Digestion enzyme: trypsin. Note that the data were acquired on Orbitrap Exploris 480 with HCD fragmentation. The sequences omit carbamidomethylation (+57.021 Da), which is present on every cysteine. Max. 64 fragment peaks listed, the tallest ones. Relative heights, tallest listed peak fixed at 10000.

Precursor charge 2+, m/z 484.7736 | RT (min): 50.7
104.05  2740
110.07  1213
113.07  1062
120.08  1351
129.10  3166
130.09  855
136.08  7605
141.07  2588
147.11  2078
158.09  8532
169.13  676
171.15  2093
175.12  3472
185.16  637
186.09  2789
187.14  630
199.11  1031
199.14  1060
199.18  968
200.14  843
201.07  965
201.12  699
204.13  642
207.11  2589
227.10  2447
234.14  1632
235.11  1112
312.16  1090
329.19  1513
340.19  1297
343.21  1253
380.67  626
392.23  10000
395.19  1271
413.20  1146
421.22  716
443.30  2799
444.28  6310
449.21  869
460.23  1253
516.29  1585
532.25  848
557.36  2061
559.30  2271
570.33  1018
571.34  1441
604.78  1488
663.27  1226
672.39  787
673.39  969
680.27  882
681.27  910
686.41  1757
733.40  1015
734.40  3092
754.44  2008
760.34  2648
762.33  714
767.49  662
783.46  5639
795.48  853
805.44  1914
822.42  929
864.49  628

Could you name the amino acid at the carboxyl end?
That is lysine (K).

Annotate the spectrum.
y1-H2O = 129.10, y1-NH3 = 130.09, y1 = 147.11, a2 = 158.09, b2 = 186.09, y2 = 234.14, PEI internal = 340.19, y7²⁺ = 392.23, y4 = 444.28, y5 = 557.36, y6 = 686.41, y7 = 783.46

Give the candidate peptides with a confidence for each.
#1 NAPEIPISK: 99%
Likely interfering peptide: QHNDANVLVMPGR, 3+, precursor 484.24. Ions: y1 = 175.12, y3 = 329.19, y4 = 460.23, y5 = 559.30, y6 = 672.39, b6 = 680.27